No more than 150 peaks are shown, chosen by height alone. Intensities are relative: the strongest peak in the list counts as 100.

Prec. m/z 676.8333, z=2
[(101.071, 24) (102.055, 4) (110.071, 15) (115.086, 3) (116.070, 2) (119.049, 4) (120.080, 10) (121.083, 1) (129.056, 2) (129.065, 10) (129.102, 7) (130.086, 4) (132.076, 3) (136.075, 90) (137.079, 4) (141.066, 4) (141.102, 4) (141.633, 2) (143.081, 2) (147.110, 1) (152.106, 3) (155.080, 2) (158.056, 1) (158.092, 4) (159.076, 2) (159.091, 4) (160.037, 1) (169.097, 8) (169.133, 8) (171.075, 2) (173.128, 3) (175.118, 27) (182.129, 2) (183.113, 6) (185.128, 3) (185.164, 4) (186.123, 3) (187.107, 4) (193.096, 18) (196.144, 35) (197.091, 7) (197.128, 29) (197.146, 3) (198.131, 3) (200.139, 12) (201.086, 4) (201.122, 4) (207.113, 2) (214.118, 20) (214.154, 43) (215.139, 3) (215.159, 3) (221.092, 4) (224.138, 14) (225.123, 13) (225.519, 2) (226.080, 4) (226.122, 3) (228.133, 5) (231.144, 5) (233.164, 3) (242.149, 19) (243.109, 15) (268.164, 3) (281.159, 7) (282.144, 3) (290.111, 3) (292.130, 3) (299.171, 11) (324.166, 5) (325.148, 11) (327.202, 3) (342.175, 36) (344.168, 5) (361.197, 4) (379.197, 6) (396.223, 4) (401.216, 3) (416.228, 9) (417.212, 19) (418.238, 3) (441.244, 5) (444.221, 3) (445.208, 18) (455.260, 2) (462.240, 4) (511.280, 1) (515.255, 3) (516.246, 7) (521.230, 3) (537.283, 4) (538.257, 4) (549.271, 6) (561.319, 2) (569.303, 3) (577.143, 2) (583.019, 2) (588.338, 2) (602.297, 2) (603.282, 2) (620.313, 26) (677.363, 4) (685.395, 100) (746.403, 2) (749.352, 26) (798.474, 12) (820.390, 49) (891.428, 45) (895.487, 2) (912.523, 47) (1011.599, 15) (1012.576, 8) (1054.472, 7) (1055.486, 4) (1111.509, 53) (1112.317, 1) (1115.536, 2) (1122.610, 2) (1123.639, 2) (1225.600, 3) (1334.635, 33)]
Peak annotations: y1 = 175.118, y2 = 361.197, y4 = 549.271, y5 = 620.313, y6 = 749.352, y7 = 820.390, y10 = 1111.509, b2 = 242.149, b3 = 299.171, b4 = 462.240, b9 = 891.428, y1-NH3 = 158.092, y2-NH3 = 344.168, y5-H2O = 602.297, y5-NH3 = 603.282, b2-H2O = 224.138, b2-NH3 = 225.123, b3-H2O = 281.159, b3-NH3 = 282.144, b4-H2O = 444.221, b4-NH3 = 445.208, b5-H2O = 515.255, b5-NH3 = 516.246, a1 = 101.071, a2 = 214.154, internal AA-CO = 115.086, internal AS-H2O = 141.066, internal AA = 143.081, internal AS = 159.076, internal GY-CO = 193.096, internal AE = 201.086, internal GY = 221.092, internal GYA = 292.130, immonium E = 102.055, immonium Y = 136.075, immonium W = 159.091, immonium Y M+1 = 137.079, a2 M+1 = 215.159
First choice: QLGYAAEASTWR
Assignment confidence: 0.99
Competing matches: n/a
PTMs: none
Formula: C60H89N17O19
Theoretical neutral mass: 1351.6521 Da
Error: -0.0 ppm
Matched intensity: 47%
Backbone bonds with an ion: 10 of 11
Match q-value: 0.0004
Precursor neutral mass: 1351.652 Da
Order not fixed by the main ion series: Q1-L2

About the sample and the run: Digestion protease: trypsin. The peptides were measured on Q Exactive. Peaks come from MaxQuant's processed lists, in which most multiply charged fragments are given as 1+.